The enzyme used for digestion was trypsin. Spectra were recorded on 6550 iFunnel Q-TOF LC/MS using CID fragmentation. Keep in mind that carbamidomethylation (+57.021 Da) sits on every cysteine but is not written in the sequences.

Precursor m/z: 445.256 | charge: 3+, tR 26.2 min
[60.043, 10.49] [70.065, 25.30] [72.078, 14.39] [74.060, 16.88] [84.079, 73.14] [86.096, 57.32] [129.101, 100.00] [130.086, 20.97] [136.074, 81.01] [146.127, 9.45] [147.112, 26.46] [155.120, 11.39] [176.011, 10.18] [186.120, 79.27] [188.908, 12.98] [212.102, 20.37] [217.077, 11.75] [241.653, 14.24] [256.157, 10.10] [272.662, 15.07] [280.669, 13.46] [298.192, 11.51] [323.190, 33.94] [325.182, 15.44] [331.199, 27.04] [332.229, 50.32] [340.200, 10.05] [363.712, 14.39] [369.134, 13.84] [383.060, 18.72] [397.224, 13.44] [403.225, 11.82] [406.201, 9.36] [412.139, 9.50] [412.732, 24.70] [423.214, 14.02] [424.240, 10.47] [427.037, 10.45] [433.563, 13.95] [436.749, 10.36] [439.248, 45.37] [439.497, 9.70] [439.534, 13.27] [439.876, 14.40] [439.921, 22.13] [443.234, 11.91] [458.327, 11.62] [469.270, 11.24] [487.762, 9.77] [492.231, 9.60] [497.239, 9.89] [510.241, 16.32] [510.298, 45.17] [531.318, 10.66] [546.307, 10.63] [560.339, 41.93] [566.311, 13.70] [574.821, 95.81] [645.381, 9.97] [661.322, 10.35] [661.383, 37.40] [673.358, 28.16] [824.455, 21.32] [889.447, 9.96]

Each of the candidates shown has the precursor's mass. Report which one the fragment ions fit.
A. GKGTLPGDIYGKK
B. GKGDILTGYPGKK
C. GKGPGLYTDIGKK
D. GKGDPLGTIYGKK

Chosen: C (GKGPGLYTDIGKK).

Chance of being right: 99%
Fragment annotation: {"imm(P)": 70.065, "y1(2+)": 74.060, "imm(K-17)": 84.079, "imm(L/I)": 86.096, "y1-18": 129.101, "y1-17": 130.086, "imm(Y)": 136.074, "y1": 147.112, "int(GPG)": 212.102, "y5(2+)": 280.669, "y6(2+)": 331.199, "y3": 332.229, "b4": 340.200, "b5": 397.224, "y7(2+)": 412.732, "prec-18(3+)": 439.248, "y8(2+)": 469.270, "b6": 510.298, "y10(2+)": 546.307, "y5": 560.339, "y11-17(2+)": 566.311, "y11(2+)": 574.821, "y6": 661.383, "b7": 673.358, "y7": 824.455, "b9": 889.447}